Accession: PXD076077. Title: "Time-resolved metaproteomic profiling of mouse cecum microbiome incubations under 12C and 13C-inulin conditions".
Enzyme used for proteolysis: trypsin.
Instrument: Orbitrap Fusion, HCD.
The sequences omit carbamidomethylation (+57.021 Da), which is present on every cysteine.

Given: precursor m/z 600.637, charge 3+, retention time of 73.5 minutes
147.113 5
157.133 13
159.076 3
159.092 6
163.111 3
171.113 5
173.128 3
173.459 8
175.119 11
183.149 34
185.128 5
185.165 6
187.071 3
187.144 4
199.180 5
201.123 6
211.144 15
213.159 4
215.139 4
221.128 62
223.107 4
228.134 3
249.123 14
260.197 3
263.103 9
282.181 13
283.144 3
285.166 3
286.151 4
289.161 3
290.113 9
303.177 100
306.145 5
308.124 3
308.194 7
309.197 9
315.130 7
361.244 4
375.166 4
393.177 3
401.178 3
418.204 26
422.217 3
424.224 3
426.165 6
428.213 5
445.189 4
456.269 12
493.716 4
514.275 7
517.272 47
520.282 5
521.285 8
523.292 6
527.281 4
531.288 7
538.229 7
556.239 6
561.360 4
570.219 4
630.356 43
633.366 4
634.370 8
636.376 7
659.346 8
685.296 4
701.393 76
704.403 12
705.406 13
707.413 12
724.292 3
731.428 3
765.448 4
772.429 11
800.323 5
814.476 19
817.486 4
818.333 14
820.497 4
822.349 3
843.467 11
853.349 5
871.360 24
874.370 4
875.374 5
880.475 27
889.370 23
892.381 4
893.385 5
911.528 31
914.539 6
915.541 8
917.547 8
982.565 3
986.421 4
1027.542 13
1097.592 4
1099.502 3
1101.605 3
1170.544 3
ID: TFGSYFDAPIAIVDQR
Confidence: 99%
Modifications: none
Elemental formula: C83H122N20O25
Calculated mass: 1798.8890 Da
Neutral mass: 1798.889 Da
Order taken from the database: T1-F2
Matched peaks: 157.133: internal IA-CO | 175.119: y1+ | 183.149: internal PI-CO | 185.128: internal IA | 185.165: internal IV-CO | 211.144: internal PI | 213.159: internal IV | 221.128: a2+ | 249.123: b2+ | 263.103: internal FD | 282.181: internal API | 285.166: y2-H2O+ | 286.151: y2-NH3+ | 290.113: internal GSY-H2O | 303.177: y2+ | 306.145: b3+ | 308.124: internal GSY | 375.166: b4-H2O+ | 393.177: b4+ | 401.178: y3-NH3+ | 418.204: y3+ | 426.165: internal YFD | 456.269: y8++ | 517.272: y4+ | 538.229: b5-H2O+ | 556.239: b5+ | 630.356: y5+ | 685.296: b6-H2O+ | 701.393: y6+ | 800.323: b7-H2O+ | 814.476: y7+ | 818.333: b7+ | 871.360: b8-H2O+ | 889.370: b8+ | 911.528: y8+ | 982.565: y9+ | 986.421: b9+ | 1097.592: y10+ | 1099.502: b10+ | 1170.544: b11+
Further peaks fit a co-eluting peptide: DAQLVAENIALQLENR, 3+, precursor 599.65. Ions: 187.071: b2+ | 289.161: y2+ | 315.130: b3+ | 428.213: b4+ | 527.281: b5+ | 531.288: y4+ | 659.346: y5+ | 772.429: y6+ | 843.467: y7+